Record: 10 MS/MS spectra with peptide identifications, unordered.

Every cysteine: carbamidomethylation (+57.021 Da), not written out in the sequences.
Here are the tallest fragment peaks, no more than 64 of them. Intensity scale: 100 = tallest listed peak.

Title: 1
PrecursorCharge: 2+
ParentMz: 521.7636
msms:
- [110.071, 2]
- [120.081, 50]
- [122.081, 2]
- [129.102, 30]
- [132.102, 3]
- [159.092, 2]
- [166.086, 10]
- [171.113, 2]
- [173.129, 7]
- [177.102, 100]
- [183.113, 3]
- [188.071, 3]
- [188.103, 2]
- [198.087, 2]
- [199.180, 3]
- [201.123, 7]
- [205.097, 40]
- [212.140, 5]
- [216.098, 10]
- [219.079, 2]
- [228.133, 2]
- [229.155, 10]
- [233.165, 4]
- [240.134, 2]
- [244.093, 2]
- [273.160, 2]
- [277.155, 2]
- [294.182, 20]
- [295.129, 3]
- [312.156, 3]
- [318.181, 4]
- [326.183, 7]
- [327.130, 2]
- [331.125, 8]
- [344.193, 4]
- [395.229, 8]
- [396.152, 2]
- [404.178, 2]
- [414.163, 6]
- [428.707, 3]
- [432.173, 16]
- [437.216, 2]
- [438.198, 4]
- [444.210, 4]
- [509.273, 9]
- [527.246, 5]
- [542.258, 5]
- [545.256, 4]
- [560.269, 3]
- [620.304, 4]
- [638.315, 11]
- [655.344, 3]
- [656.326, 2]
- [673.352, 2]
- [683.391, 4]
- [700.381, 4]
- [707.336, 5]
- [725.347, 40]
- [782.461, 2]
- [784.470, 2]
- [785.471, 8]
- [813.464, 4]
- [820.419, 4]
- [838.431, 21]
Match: GFLSENTKF
Confidence in the match: confident
Molecular formula: C48H71N11O15
Measured neutral mass: 1041.513 Da
Assigned peaks: imm. F (120.08), y1 (166.09), internal-LS-CO (173.13), a2 (177.10), internal-LS-H2O (183.11), internal-NT-CO (188.10), internal-NT-H2O (198.09), internal-LS (201.12), b2 (205.10), internal-NT (216.10), internal-EN (244.09), y2-NH3 (277.16), y2 (294.18), b3 (318.18), internal-NTK-H2O (326.18), internal-SEN (331.13), internal-NTK (344.19), y3 (395.23), internal-SENT (432.17), internal-LSEN (444.21), y4 (509.27), y5-H2O (620.30), y5 (638.32), y6-H2O (707.34), y6 (725.35), y7-H2O (820.42), y7 (838.43)

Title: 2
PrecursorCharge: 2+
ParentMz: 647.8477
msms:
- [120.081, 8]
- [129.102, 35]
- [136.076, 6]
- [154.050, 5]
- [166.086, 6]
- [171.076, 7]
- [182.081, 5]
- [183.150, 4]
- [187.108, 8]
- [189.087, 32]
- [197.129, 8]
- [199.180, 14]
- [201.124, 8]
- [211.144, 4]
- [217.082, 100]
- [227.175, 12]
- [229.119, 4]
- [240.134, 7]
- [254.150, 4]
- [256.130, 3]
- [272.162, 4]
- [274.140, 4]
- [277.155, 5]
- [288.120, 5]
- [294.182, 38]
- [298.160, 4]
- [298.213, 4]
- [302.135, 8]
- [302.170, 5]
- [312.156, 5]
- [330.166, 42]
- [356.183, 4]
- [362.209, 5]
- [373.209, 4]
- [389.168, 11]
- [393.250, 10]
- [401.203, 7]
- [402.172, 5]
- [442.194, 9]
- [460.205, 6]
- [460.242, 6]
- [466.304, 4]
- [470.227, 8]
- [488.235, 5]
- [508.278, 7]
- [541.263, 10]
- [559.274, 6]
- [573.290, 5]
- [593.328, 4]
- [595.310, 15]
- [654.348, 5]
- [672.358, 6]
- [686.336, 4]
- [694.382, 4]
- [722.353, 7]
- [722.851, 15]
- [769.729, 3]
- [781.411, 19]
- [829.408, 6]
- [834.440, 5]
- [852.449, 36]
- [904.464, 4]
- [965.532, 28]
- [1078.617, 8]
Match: SEIIASVSDVKF
Confidence in the match: confident
Molecular formula: C58H95N13O20
Measured neutral mass: 1293.681 Da
Assigned peaks: imm. F (120.08), y1 (166.09), internal-SV (187.11), a2 (189.09), internal-II-CO (199.18), b2 (217.08), internal-II (227.18), internal-IAS-H2O (254.15), internal-SVS-H2O (256.13), internal-IAS (272.16), internal-SVS (274.14), y2-NH3 (277.16), y2 (294.18), internal-IIA (298.21), internal-VSD (302.14), a3 (302.17), b3-H2O (312.16), b3 (330.17), internal-SVSD (389.17), y3 (393.25), internal-VSDV (401.20), y4 (508.28), y5 (595.31), y6 (694.38), y7 (781.41), y8-H2O (834.44), y8 (852.45), y9 (965.53), y10 (1078.62)

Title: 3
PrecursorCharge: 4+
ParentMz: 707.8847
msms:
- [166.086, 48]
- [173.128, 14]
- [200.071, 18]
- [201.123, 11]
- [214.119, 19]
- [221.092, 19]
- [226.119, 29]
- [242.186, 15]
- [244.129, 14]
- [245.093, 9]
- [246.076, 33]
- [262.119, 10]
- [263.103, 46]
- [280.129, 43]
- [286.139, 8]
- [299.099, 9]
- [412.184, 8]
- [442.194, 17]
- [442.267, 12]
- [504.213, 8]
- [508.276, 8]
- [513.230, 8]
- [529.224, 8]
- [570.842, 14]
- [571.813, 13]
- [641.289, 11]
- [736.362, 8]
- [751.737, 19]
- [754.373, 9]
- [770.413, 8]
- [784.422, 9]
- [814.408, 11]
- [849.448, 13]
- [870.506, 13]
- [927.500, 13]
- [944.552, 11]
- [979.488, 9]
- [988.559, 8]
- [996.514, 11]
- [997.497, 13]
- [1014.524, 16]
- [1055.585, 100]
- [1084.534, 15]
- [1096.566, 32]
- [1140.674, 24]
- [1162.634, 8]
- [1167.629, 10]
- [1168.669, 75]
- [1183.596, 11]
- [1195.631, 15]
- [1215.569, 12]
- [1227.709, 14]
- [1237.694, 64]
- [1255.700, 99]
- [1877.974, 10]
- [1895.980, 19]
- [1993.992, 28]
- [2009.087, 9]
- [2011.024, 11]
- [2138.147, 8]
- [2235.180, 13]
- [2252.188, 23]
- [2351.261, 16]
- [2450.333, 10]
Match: LKTIREEGQISPQTDAQLKDVVVNF
Confidence in the match: confident
Molecular formula: C124H206N34O41
Measured neutral mass: 2827.510 Da
Assigned peaks: y1 (166.09), internal-IS-CO (173.13), internal-IS (201.12), internal-VN (214.12), internal-PQ (226.12), b2 (242.19), internal-KD (244.13), y2-H2O (262.12), y2-NH3 (263.10), y2 (280.13), internal-PQTD (442.19), internal-KDVV (442.27), internal-PQTDA (513.23), internal-PQTDAQ (641.29), b21+++ (784.42), b7 (870.51), b9 (1055.59), a10 (1140.67), b21-NH3++ (1167.63), b10 (1168.67), a11 (1227.71), b11-H2O (1237.69), b11 (1255.70), b17-H2O (1877.97), b17 (1895.98), b20-NH3 (2235.18), b20 (2252.19), b21 (2351.26), b22 (2450.33)

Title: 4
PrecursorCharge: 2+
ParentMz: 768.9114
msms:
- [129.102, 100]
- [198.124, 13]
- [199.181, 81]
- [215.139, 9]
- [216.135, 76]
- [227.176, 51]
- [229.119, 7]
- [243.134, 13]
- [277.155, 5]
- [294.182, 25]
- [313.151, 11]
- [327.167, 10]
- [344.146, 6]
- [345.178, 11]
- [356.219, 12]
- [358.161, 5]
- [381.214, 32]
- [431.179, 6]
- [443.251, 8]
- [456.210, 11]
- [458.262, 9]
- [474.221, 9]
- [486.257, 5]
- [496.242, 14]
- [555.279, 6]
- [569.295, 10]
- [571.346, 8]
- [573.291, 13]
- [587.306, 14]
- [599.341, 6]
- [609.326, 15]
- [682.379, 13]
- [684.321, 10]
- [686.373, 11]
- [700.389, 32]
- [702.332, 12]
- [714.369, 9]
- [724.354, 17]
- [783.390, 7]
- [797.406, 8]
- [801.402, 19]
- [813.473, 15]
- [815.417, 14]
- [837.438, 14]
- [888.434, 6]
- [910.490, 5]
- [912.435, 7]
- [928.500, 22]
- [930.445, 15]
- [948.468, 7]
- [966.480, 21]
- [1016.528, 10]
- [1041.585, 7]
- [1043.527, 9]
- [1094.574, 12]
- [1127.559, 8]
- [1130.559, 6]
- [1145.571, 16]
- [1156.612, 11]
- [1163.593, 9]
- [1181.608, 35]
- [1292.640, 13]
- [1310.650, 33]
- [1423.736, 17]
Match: ILESKEIDLDSKF
Confidence in the match: confident
Molecular formula: C69H113N15O24
Measured neutral mass: 1535.808 Da
Assigned peaks: internal-SK-H2O (198.12), a2 (199.18), internal-LE-CO (215.14), internal-SK (216.14), b2 (227.18), internal-ID (229.12), internal-LE (243.13), y2-NH3 (277.16), y2 (294.18), internal-ESK-H2O (327.17), internal-DLD (344.15), internal-ESK (345.18), b3 (356.22), internal-EID (358.16), y3 (381.21), internal-DLDS (431.18), b4 (443.25), internal-LESK (458.26), internal-ESKE (474.22), internal-KEID (486.26), y4 (496.24), b5 (571.35), y5 (609.33), b6-H2O (682.38), b12++ (686.37), b6 (700.39), y6 (724.35), b7 (813.47), y7 (837.44), b8-H2O (910.49), b8 (928.50), y8-H2O (948.47), y8 (966.48), b9 (1041.59), y9 (1094.57), b10 (1156.61), y10-H2O (1163.59), y10 (1181.61), y11-H2O (1292.64), y11 (1310.65), y12 (1423.74)

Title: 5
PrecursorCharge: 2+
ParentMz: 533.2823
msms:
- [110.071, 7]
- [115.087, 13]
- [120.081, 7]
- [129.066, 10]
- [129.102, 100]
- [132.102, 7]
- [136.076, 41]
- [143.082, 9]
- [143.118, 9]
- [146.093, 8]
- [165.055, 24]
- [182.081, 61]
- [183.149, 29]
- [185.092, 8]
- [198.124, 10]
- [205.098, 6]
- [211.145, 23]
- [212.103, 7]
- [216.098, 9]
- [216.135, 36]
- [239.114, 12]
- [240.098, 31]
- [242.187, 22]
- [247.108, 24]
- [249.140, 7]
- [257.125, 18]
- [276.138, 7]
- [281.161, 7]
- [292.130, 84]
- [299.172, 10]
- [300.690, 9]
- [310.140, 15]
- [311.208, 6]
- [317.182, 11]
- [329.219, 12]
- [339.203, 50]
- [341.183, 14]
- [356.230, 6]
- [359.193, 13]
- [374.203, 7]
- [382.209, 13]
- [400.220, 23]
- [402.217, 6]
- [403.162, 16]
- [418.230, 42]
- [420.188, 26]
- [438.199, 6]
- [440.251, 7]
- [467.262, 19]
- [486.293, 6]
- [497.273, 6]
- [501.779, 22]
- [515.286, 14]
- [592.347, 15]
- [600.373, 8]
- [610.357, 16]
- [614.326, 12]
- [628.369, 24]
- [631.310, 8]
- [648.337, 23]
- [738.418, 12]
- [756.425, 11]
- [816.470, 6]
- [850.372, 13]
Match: SKTTPIQQY
Confidence in the match: confident
Molecular formula: C47H76N12O16
Measured neutral mass: 1064.550 Da
Assigned peaks: imm. Y (136.08), y1 (182.08), b2-H2O (198.12), b2 (216.14), b5-H2O++ (249.14), y2-H2O (292.13), b3-H2O (299.17), y2 (310.14), b3 (317.18), internal-PIQ (339.20), b4-H2O (400.22), b4 (418.23), y3-H2O (420.19), y3 (438.20), internal-TPIQ (440.25), internal-PIQQ (467.26), b5-H2O (497.27), b5 (515.29), a6 (600.37), b6-H2O (610.36), b6 (628.37), y5-NH3 (631.31), y5 (648.34), b7-H2O (738.42), b7 (756.43)

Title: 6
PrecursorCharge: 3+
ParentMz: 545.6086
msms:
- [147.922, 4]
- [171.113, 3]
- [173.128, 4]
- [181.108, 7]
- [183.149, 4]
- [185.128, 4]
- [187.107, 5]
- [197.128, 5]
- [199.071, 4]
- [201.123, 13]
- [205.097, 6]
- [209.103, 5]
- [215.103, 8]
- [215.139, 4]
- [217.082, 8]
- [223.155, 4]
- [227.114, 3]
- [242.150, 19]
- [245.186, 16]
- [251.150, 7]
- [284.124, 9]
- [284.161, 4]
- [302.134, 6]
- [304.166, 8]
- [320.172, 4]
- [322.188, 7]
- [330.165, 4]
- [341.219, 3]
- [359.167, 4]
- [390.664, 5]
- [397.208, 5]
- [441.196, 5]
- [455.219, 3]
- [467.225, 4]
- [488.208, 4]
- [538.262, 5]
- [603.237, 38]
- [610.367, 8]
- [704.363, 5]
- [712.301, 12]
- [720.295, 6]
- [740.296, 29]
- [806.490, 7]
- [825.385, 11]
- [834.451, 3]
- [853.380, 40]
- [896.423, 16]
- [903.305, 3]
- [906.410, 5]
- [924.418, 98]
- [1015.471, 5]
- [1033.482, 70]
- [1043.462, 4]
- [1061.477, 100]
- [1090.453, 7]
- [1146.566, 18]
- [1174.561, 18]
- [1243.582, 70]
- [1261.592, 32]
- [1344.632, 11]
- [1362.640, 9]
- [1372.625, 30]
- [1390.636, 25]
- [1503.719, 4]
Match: SRDEDHLAHISELL
Confidence in the match: confident
Molecular formula: C69H111N21O25
Measured neutral mass: 1633.804 Da
Assigned peaks: internal-IS-CO (173.13), internal-AH-CO (181.11), internal-LA (185.13), internal-SE-H2O (199.07), internal-IS (201.12), internal-AH (209.10), internal-SE (217.08), internal-HL-CO (223.16), b2-NH3 (227.11), y2 (245.19), internal-HL (251.15), internal-HLA (322.19), internal-ISE (330.17), b3 (359.17), internal-HISE (467.23), b4 (488.21), b5 (603.24), a6 (712.30), b6 (740.30), a7 (825.39), b7 (853.38), a8 (896.42), b8-H2O (906.41), b8 (924.42), a9 (1033.48), b9-H2O (1043.46), b9 (1061.48), a10 (1146.57), b10 (1174.56), b11-H2O (1243.58), b11 (1261.59), a12 (1362.64), b12-H2O (1372.63), b12 (1390.64), b13 (1503.72)

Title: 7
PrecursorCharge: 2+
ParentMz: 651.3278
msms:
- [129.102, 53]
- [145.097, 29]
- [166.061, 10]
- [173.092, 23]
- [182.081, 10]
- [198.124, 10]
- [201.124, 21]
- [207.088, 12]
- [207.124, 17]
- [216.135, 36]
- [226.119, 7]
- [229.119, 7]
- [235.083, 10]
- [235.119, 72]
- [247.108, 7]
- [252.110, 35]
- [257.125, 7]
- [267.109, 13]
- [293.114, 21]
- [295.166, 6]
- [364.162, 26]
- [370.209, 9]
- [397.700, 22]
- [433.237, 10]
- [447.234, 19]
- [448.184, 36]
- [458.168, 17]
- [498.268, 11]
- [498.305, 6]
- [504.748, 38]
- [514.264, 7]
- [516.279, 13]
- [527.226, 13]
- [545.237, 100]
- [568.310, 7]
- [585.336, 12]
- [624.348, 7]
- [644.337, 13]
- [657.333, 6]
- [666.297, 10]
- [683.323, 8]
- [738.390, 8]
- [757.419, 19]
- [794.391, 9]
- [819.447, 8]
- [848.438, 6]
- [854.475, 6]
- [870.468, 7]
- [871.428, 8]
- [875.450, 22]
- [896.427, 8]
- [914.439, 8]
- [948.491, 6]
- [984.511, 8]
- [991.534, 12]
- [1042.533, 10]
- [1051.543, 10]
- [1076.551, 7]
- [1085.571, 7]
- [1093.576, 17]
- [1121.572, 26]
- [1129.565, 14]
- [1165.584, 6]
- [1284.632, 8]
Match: TASKQQIPHEY
Confidence in the match: confident
Molecular formula: C57H88N16O19
Measured neutral mass: 1300.641 Da
Assigned peaks: a2 (145.10), b2 (173.09), y1 (182.08), y2-H2O (293.11), internal-PHE (364.16), b4-H2O (370.21), y3 (448.18), b5-H2O (498.27), internal-KQQI (498.31), b5 (516.28), y4-H2O (527.23), y4 (545.24), b6 (644.34), b7 (757.42), b8 (854.48), y7-H2O (896.43), y7 (914.44), b9 (991.53), y8 (1042.53), y9 (1129.57)

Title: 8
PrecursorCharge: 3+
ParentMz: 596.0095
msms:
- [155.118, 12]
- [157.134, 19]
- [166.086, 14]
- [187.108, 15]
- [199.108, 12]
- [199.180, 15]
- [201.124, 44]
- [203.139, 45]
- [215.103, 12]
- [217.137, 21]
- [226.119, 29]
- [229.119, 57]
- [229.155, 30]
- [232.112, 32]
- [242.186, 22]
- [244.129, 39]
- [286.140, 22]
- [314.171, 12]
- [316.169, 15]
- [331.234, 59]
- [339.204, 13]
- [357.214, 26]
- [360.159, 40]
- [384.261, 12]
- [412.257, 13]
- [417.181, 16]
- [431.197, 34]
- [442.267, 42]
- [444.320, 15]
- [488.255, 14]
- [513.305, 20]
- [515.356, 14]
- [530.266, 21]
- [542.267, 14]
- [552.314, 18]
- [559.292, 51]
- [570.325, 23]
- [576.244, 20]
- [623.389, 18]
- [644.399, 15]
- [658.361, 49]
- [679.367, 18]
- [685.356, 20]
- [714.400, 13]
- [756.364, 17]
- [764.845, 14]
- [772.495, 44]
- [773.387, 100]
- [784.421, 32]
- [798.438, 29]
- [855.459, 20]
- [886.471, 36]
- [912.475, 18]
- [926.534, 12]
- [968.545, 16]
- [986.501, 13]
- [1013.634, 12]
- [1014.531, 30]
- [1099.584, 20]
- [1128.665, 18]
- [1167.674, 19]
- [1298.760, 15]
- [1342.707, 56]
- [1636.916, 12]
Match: KDLMAVDLQKEAIKAL
Confidence in the match: confident
Molecular formula: C79H140N20O24S
Measured neutral mass: 1785.007 Da
Assigned peaks: internal-VD-CO (187.11), internal-DL-CO (201.12), y2 (203.14), internal-VD (215.10), b2-H2O (226.12), internal-DL (229.12), internal-IK (242.19), b2 (244.13), internal-AVD (286.14), internal-EAI (314.17), internal-LMA (316.17), y3 (331.23), b3-H2O (339.20), b3 (357.21), internal-DLM (360.16), internal-AIKA (384.26), internal-MAVD (417.18), internal-DLMA (431.20), y8-NH3++ (442.27), y4 (444.32), b4 (488.26), y5 (515.36), b5-NH3 (542.27), b5 (559.29), y6 (644.40), b6 (658.36), b7-NH3 (756.36), y7 (772.50), b7 (773.39), b8 (886.47), y9 (1013.63), b9 (1014.53), y10 (1128.67), y12 (1298.76), b12 (1342.71), b15-H2O (1636.92)

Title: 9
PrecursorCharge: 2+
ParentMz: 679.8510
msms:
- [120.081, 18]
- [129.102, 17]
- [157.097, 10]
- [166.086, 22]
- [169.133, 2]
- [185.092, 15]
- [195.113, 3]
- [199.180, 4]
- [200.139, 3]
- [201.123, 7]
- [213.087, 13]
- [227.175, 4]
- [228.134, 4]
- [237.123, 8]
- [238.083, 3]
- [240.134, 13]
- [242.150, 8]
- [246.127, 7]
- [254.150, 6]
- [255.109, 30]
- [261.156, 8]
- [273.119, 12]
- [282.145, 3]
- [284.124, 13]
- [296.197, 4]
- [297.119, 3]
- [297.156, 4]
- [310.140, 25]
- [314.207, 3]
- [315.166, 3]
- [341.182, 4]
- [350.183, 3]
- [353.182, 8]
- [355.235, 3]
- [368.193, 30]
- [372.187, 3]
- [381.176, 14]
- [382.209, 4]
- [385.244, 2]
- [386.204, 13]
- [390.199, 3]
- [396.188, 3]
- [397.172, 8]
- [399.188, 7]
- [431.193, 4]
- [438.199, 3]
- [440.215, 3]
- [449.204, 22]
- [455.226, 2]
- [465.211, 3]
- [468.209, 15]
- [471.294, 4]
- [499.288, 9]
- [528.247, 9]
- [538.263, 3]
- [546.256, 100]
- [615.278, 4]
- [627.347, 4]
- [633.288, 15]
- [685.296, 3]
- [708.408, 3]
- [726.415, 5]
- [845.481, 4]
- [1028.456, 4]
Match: NASLIQVSPPDAF
Confidence in the match: confident
Molecular formula: C61H95N15O20
Measured neutral mass: 1357.687 Da
Assigned peaks: imm. F (120.08), internal-SP-CO (157.10), y1 (166.09), internal-SP (185.09), internal-PP (195.11), internal-LI-CO (199.18), internal-QV-CO (200.14), internal-SL (201.12), internal-PD (213.09), internal-LI (227.18), internal-QV (228.13), y2 (237.12), internal-IQ (242.15), b3-H2O (255.11), b3 (273.12), internal-SPP (282.15), internal-PDA (284.12), internal-SLI-H2O (296.20), internal-QVS-H2O (297.16), internal-PPD (310.14), internal-SLI (314.21), internal-QVS (315.17), internal-LIQ (355.24), b4-H2O (368.19), internal-PPDA (381.18), internal-ASLI (385.24), b4 (386.20), internal-SPPD (397.17), y4-H2O (431.19), y4 (449.20), a5 (471.29), b5 (499.29), y5-H2O (528.25), y5 (546.26), y6-H2O (615.28), b6 (627.35), y6 (633.29), b7-H2O (708.41), b7 (726.42)

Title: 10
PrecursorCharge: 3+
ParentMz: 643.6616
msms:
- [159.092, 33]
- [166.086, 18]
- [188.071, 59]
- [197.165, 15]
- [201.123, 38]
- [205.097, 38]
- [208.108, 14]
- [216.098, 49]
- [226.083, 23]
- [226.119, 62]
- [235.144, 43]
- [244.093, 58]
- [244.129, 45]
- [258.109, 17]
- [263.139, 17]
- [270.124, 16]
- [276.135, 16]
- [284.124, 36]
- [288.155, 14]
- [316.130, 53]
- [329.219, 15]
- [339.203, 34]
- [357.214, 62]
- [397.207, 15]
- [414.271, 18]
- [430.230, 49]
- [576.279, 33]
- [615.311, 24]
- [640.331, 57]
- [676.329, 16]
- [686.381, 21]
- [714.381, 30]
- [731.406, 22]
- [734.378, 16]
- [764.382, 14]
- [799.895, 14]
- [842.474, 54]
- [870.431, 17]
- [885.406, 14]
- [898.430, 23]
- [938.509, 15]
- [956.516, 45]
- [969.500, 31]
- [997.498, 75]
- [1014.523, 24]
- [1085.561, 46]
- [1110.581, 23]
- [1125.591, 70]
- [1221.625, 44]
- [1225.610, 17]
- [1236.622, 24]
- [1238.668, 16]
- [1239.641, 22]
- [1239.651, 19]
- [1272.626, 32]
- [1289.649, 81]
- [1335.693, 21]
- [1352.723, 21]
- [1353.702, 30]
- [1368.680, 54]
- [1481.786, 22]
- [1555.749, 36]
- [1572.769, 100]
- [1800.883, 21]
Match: KDLPADVREETVKNEW
Confidence in the match: fairly confident
Molecular formula: C84H133N23O29
Measured neutral mass: 1927.963 Da
Assigned peaks: imm. W (159.09), y1 (205.10), b2-H2O (226.12), b2 (244.13), internal-PAD (284.12), y2-H2O (316.13), a3 (329.22), b3-H2O (339.20), b3 (357.21), internal-DLPA (397.21), y4 (576.28), b6 (640.33), b11-H2O (1236.62), y10-NH3 (1272.63), y10 (1289.65), b12-H2O (1335.69), b12 (1353.70), b13 (1481.79), y13-NH3 (1555.75), y13 (1572.77), y15 (1800.88)

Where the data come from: The sample derives from Caenorhabditis elegans. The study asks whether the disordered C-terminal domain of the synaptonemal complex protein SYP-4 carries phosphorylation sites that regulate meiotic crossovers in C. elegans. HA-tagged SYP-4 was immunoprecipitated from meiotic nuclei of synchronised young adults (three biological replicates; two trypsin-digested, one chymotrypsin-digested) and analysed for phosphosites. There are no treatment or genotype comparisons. Digestion protease: chymotrypsin.